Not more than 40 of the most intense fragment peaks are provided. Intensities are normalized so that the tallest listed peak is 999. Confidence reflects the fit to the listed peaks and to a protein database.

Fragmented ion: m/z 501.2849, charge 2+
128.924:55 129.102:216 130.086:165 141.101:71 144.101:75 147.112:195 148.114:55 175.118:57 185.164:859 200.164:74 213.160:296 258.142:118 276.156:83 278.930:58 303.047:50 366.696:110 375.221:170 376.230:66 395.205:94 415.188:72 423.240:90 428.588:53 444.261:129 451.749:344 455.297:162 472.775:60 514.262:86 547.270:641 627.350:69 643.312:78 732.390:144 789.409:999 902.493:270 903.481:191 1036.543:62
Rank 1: VLK(gg)GDVEK
Confidence: 0.99
Mods: a diglycine remnant of ubiquitin on K3
Chemical formula: C43H76N12O15
Calculated monoisotopic mass: 1000.5553 Da
Precursor error: -0.1 ppm
Share of listed intensity explained: 76%
Bond coverage: 6 of 7
Organism: Homo sapiens
Residues whose order the peaks leave open: G4-D5
Annotation: y1-18 (129.102) | y1-17 (130.086) | y1 (147.112) | y1 iso1 (148.114) | a2 (185.164) | b2 (213.160) | y2-18 (258.142) | y2 (276.156) | y3 (375.221) | y6^2 (395.205) | y7^2 (451.749) | b3 (455.297) | K(gg)GDV internal (514.262) | y5 (547.270) | b5 (627.350) | y6 (789.409) | y7 (902.493)

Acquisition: Source organism: Homo sapiens. Sample conditions: strain: HCT116; material: cells; health: colon carcinoma; treatment: untreated; dose: 0 M; time: 0 min; extract: di-Gly peptide enrichment of TUBE-captured ubiquitylated proteins. Proteins were cut into peptides with trypsin. Instrument used: Q Exactive.